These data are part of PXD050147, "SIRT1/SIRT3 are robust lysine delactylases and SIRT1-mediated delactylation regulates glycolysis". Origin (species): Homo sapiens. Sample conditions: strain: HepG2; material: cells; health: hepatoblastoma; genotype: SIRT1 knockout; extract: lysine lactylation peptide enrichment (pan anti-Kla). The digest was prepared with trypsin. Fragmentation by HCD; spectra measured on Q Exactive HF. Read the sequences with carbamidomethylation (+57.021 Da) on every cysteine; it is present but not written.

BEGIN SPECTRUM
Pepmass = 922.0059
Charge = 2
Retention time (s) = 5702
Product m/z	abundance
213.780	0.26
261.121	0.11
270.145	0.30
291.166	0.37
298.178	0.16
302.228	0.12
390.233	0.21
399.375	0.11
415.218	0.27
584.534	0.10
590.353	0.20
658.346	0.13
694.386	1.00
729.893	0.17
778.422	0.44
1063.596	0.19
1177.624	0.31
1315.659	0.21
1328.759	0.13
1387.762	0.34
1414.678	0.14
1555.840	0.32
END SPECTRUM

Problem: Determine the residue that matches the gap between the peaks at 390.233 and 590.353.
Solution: Taking the difference yields 200.120, in agreement with lysine (K) with lactylation, residue mass 200.116.

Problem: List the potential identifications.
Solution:
1. TSVPAPLNSCLLK(lac)VGSK [fairly high]

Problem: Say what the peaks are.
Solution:
  291.166 y3
  390.233 y4
  590.353 y5
  1063.596 y9
  1177.624 y10
  1387.762 y12
  694.386 y12++
  729.893 y13++
  1555.840 y14
  778.422 y14++
  270.145 b3-H2O